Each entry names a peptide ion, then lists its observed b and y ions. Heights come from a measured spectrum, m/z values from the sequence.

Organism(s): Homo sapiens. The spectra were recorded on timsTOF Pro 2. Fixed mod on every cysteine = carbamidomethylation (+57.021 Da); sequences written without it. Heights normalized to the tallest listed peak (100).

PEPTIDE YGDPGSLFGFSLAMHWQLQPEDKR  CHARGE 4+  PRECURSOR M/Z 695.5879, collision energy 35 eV
303.214 46 y2
336.119 58 b3
490.193 56 b5
577.225 100 b6
600.312 32 y9++
644.336 11 y5
668.841 96 y10++
690.309 27 b7
734.362 56 y11++
769.880 53 y12++
772.395 26 y6
826.422 51 y13++
869.938 59 y14++
885.479 27 y7
894.399 44 b9
971.983 62 y16++
1145.576 24 y19++
1199.617 25 y9
1336.676 12 y10

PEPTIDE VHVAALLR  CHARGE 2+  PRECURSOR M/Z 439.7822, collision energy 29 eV
237.135 29 b2
288.203 42 y2
591.361 44 b6
642.430 100 y6
779.489 6 y7

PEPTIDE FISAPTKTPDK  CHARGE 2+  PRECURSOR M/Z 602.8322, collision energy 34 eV
261.160 43 b2
348.192 68 b3
359.193 32 y3
419.229 59 b4
460.240 44 y4
516.282 65 b5
588.335 16 y5
689.383 34 y6
745.424 38 b7
786.436 66 y7
857.473 44 y8
944.505 100 y9
1058.552 59 b10

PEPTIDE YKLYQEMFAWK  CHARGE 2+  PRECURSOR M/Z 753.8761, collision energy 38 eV
292.166 71 b2
333.192 68 y2
404.229 72 y3
405.250 76 b3
551.298 74 y4
568.313 47 b4
682.338 28 y5
696.372 11 b5
811.381 100 y6
825.414 11 b6
939.439 28 y7
956.455 88 b7
1102.503 26 y8
1103.523 12 b8
1174.560 29 b9
1215.587 71 y9

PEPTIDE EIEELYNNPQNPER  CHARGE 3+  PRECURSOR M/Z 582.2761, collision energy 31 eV
243.134 92 b2
370.688 100 y6++
372.177 68 b3
501.219 65 b4
515.257 35 y4
614.303 76 b5
740.369 59 y6
777.367 15 b6
1005.452 62 b8

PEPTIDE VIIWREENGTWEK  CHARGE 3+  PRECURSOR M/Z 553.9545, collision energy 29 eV
213.160 100 b2
276.155 86 y2
563.282 54 y4
574.770 80 y9++
620.304 17 y5
667.810 51 y10++
724.352 95 y11++
734.347 19 y6
780.894 69 y12++
863.389 100 y7